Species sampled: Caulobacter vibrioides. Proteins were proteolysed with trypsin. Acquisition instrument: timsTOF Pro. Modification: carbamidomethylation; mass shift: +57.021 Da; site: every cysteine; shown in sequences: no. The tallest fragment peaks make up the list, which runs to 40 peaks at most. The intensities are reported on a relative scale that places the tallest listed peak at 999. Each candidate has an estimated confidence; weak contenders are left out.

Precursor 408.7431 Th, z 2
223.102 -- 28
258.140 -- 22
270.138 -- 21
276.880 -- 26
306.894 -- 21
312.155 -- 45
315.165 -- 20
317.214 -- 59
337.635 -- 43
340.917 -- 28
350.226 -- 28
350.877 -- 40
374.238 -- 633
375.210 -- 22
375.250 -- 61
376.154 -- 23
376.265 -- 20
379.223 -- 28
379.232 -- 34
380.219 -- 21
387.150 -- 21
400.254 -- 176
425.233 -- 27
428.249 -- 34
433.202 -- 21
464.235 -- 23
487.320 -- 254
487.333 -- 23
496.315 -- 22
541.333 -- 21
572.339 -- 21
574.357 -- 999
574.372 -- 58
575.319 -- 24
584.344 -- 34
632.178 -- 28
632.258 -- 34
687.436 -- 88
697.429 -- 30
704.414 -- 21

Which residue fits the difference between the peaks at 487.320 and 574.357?
The step is 87.037; serine (S) has residue mass 87.032 and matches it.

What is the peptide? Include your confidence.
1. ELSLGGIK, 0.99

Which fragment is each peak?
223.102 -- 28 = unknown
258.140 -- 22 = unknown
270.138 -- 21 = unknown
276.880 -- 26 = unknown
306.894 -- 21 = unknown
312.155 -- 45 = b3-18
315.165 -- 20 = internal SLGG
317.214 -- 59 = y3
337.635 -- 43 = unknown
340.917 -- 28 = unknown
350.226 -- 28 = unknown
350.877 -- 40 = unknown
374.238 -- 633 = y4
375.210 -- 22 = unknown
375.250 -- 61 = unknown
376.154 -- 23 = unknown
376.265 -- 20 = unknown
379.223 -- 28 = unknown
379.232 -- 34 = unknown
380.219 -- 21 = unknown
387.150 -- 21 = unknown
400.254 -- 176 = unknown
425.233 -- 27 = b4-18
428.249 -- 34 = unknown
433.202 -- 21 = unknown
464.235 -- 23 = unknown
487.320 -- 254 = y5
487.333 -- 23 = unknown
496.315 -- 22 = unknown
541.333 -- 21 = unknown
572.339 -- 21 = unknown
574.357 -- 999 = y6
574.372 -- 58 = unknown
575.319 -- 24 = unknown
584.344 -- 34 = unknown
632.178 -- 28 = unknown
632.258 -- 34 = unknown
687.436 -- 88 = y7
697.429 -- 30 = unknown
704.414 -- 21 = unknown

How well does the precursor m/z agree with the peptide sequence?
m/z calculated: 408.7449. Resulting error: -4.4 ppm.

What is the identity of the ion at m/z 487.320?
The peak at m/z 487.320 comes from y5, that is, the last 5 residues (LGGIK), charge 1+.

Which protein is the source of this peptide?
Small ribosomal subunit protein uS2 (rpsB, Q9A703), residues 146 to 153.